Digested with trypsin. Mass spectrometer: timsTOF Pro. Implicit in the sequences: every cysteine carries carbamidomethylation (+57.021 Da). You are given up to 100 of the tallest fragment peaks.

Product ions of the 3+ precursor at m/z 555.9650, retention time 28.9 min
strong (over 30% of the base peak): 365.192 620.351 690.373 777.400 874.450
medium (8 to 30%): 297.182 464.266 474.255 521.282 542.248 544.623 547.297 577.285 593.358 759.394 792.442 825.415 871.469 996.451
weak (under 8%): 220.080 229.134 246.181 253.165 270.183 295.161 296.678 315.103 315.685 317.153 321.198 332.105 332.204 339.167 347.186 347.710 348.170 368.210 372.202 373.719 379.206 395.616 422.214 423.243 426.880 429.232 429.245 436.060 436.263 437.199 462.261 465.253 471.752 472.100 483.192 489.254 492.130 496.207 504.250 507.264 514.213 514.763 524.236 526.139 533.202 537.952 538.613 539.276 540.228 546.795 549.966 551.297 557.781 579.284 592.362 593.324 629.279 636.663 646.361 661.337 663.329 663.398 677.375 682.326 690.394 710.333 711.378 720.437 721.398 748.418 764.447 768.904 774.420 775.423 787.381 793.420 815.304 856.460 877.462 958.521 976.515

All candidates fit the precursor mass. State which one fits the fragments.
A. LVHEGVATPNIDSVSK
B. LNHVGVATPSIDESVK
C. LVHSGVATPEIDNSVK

Answer: B
b and y ions with a match: 0 for A, 12 for B and 1 for C.

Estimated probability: 0.99
Assigned peaks: 246.181 = y2; 347.186 = b3-H2O; 348.170 = b3-NH3; 365.192 = b3; 462.261 = y4; 464.266 = b4; 504.250 = b5-NH3; 514.763 = y10-H2O 2+; 521.282 = b5; 542.248 = PSIDE internal; 549.966 = prec-H2O 3+; 577.285 = y5; 620.351 = b6; 629.279 = PSIDES internal; 690.373 = y6; 711.378 = y14-NH3 2+; 759.394 = y7-H2O; 764.447 = a8; 774.420 = b8-H2O; 775.423 = b8-NH3; 777.400 = y7; 792.442 = b8; 871.469 = b9-H2O; 874.450 = y8; 958.521 = b10-H2O; 976.515 = b10